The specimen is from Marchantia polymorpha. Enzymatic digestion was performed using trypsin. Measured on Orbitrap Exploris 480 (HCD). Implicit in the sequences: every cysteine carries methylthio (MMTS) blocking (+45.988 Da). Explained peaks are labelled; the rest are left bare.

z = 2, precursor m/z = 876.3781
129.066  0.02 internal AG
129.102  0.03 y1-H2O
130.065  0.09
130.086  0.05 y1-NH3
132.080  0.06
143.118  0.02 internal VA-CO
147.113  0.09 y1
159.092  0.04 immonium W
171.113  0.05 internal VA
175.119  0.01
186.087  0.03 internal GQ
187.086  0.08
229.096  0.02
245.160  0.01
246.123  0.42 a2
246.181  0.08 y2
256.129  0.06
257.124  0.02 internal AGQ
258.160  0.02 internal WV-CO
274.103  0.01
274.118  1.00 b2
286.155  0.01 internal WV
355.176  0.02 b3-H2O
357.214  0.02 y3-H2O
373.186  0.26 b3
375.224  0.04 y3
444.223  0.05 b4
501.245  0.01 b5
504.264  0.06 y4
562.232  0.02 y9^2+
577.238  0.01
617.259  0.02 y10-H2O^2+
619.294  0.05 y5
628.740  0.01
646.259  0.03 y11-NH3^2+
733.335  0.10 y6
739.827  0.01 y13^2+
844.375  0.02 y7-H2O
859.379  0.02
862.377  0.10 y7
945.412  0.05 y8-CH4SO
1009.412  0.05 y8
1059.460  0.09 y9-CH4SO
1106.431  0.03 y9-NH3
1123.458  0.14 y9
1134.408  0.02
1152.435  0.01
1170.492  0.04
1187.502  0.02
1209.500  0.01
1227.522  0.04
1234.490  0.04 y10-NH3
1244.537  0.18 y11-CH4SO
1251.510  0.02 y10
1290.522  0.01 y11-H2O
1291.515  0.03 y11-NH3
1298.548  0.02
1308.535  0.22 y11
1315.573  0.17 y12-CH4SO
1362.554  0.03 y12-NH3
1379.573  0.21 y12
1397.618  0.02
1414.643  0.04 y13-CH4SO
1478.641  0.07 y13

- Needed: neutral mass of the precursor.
  The value is 1750.742 Da, the product of (m/z − 1.00728) and 2.

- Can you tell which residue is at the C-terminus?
  Lysine (K).

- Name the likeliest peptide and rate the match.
  SWVAGQNM[Oxidation]ENDEEVK - 99%

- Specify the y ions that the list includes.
  y1, y2, y3, y4, y5, y6, y7, y8, y9, y10, y11, y12 and y13.

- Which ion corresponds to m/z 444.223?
  m/z 444.223 corresponds to b4, i.e. the first 4 residues (SWVA), charge 1+.

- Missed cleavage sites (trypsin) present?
  Missed sites: 0.